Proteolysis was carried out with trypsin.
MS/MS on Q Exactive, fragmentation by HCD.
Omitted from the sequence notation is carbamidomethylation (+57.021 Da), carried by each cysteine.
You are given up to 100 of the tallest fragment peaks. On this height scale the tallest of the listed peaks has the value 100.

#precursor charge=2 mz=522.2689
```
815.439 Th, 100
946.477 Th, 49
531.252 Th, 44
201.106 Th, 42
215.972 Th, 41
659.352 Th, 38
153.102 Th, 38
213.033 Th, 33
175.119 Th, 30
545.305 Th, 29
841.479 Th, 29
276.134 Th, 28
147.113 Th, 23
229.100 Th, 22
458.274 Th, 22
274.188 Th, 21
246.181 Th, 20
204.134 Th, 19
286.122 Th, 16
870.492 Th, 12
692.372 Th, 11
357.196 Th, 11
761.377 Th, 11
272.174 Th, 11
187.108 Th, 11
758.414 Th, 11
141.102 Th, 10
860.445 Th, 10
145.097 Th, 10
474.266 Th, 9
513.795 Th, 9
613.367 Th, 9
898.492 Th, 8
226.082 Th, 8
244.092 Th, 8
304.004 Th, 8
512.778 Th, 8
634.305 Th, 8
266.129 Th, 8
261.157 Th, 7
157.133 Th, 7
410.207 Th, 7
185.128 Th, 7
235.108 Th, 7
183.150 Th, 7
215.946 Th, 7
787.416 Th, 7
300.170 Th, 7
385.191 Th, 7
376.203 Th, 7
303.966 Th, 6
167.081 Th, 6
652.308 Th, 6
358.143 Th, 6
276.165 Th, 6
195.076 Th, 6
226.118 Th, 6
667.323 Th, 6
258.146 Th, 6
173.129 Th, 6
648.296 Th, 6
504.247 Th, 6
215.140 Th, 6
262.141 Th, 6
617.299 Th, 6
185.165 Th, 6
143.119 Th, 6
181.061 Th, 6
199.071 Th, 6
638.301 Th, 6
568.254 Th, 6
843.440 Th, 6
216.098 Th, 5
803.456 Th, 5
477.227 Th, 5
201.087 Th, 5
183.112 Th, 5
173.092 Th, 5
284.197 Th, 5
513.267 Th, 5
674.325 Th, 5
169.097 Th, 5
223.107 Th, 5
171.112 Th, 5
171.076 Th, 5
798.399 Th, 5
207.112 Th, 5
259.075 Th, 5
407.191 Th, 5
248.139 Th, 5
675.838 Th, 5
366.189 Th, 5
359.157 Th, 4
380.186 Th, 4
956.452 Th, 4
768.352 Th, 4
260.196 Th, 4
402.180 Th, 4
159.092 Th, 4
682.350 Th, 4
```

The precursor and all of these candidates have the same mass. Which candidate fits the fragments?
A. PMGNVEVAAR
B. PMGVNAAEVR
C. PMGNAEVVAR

B
Matched b and y fragment ions: 7 for A, 11 for B and 6 for C.

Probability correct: 99%
Fragment annotation:
y1	175.119
a2	201.106
b2	229.100
y2	274.188
b3	286.122
a4	357.196
b4	385.191
int MGVN	402.180
y4	474.266
parent-H2O++	513.267
y5	545.305
y6	659.352
y7	758.414
y8	815.439
y9	946.477